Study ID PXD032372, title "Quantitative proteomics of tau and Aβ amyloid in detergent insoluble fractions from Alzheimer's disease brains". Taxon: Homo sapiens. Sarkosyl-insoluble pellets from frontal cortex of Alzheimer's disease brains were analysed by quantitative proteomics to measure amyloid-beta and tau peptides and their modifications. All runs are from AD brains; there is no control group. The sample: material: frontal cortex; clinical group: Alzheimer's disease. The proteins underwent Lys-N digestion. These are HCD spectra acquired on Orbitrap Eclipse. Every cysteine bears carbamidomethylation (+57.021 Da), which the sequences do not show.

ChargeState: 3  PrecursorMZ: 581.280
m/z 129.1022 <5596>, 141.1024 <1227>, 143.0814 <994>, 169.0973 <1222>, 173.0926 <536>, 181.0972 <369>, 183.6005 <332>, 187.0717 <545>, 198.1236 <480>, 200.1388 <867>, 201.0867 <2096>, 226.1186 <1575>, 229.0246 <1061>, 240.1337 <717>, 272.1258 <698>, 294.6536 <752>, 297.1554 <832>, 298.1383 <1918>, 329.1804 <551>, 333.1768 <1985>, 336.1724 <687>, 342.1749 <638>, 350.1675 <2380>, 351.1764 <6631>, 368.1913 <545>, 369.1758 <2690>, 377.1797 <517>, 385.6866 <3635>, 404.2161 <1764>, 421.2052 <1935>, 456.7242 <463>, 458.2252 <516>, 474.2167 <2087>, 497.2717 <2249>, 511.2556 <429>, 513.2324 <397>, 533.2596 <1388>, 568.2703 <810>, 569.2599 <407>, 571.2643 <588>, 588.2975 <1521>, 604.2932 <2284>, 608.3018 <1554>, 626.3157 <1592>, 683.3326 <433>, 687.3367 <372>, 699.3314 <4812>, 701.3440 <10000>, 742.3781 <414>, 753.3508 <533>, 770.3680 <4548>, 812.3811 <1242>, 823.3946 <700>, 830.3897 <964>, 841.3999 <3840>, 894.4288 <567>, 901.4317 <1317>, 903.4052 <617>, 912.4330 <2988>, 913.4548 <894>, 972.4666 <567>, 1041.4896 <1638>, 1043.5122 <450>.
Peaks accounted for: y3 at 333.1768; y4 at 404.2161; y5 at 533.2596; y6 at 604.2932; y7 at 701.3440; y7²⁺ at 351.1764; y8 at 830.3897; y9 at 901.4317; y10 at 972.4666; y11 at 1043.5122; b3²⁺ at 173.0926; b4 at 474.2167; b5 at 571.2643; b6 at 699.3314; b6²⁺ at 350.1675; b7 at 770.3680; b7²⁺ at 385.6866; b8 at 841.3999; b8²⁺ at 421.2052; b9 at 912.4330; b9²⁺ at 456.7242; b10 at 1041.4896; y2-H2O at 187.0717; y7-H2O at 683.3326; y7-H2O²⁺ at 342.1749; y8-H2O at 812.3811; b2-H2O at 240.1337; b7-NH3 at 753.3508; b7-NH3²⁺ at 377.1797; b8-H2O at 823.3946; b9-H2O at 894.4288; int(PA-CO) at 141.1024; int(AA) at 143.0814; int(PA) at 169.0973; int(PQ-CO) at 198.1236; int(AK) at 200.1388; int(AE) at 201.0867; int(PQ) at 226.1186; int(AAE) at 272.1258; int(PQA) at 297.1554; int(AEP) at 298.1383; int(EAK) at 329.1804; int(PQAA) at 368.1913; int(AAEP) at 369.1758; int(EAKE) at 458.2252; int(PAEAK) at 497.2717; int(PQAAAE) at 568.2703; int(PAEAKE) at 626.3157
Best candidate: KESEPQAAAEPAEAKEG
Estimated confidence: 0.99
Other contenders: none
PTMs: none; Formula: C72H116N20O30; Theoretical neutral mass: 1740.8166 Da; Protein: Brain acid soluble protein 1 (BASP1, P80723); Measured neutral mass: 1740.818 Da; Order not shown by the fragments: K1-S3, K15-G17